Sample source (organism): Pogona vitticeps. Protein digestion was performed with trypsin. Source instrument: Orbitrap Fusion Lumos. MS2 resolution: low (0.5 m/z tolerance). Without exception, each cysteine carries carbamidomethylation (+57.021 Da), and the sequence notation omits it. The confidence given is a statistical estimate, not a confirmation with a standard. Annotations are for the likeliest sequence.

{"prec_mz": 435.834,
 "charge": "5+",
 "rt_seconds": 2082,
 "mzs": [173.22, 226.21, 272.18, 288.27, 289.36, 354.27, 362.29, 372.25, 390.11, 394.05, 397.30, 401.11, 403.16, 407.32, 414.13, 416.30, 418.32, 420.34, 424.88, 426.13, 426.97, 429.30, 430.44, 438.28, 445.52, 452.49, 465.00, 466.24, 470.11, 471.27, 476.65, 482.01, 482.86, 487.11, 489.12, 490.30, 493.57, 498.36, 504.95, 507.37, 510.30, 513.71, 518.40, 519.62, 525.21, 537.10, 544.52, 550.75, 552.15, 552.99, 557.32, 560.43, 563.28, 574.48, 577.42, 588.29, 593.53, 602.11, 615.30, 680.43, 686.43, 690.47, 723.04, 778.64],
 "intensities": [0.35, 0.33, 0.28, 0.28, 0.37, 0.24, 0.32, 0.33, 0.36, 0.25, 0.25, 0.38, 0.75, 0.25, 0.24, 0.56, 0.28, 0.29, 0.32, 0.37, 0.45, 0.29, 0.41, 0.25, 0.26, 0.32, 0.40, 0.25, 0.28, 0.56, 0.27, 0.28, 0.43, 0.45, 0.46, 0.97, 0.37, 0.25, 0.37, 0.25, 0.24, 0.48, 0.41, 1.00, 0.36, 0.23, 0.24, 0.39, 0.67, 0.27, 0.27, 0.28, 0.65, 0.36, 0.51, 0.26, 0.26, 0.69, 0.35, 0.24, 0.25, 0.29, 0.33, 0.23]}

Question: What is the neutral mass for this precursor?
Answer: 2174.134 Da, found by subtracting 1.00728 from the m/z and multiplying the difference by 5.

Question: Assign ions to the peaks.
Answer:
  362.29 y3
  490.30 y4
  577.42 y5
  690.47 y6
  723.04 y13^2+
  390.11 b3
  489.12 b4 or y9^2+
  602.11 y11^2+ or b5

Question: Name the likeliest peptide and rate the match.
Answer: QCTVLENKPKESALSKSQK
Match probability: 99%
Competing matches: none

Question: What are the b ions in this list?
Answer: b3.